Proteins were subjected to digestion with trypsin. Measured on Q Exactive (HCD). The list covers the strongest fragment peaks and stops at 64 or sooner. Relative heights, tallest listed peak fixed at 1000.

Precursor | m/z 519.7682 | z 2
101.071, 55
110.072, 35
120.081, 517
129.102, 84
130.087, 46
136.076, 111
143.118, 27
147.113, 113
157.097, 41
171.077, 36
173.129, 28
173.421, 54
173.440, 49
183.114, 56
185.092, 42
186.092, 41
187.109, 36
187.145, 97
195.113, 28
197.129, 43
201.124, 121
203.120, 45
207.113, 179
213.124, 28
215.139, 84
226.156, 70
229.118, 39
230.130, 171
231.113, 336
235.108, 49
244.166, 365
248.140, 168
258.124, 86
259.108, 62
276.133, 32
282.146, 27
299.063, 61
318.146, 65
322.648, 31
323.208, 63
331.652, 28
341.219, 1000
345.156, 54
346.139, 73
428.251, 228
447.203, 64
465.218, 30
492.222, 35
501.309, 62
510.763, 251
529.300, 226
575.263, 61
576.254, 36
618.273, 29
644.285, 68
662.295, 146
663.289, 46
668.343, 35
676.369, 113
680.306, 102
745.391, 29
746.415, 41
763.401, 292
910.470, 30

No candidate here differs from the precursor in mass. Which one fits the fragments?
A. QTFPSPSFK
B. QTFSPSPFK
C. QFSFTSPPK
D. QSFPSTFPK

Option C.

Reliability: 99%
Assignments: 101.071 = a1; 120.081 = imm(F); 129.102 = y1-H2O; 130.087 = y1-NH3; 147.113 = y1; 157.097 = int SP-CO; 185.092 = int SP; 195.113 = int PP; 207.113 = int FS-CO; 226.156 = y2-H2O; 235.108 = int FS; 244.166 = y2; 248.140 = a2; 258.124 = b2-H2O; 259.108 = b2-NH3; 276.133 = b2; 282.146 = int SPP; 323.208 = y3-H2O; 341.219 = y3; 345.156 = b3-H2O; 346.139 = b3-NH3; 428.251 = y4; 492.222 = b4-H2O; 510.763 = precursor-H2O++; 529.300 = y5; 676.369 = y6; 680.306 = b6-H2O; 745.391 = y7-H2O; 763.401 = y7; 910.470 = y8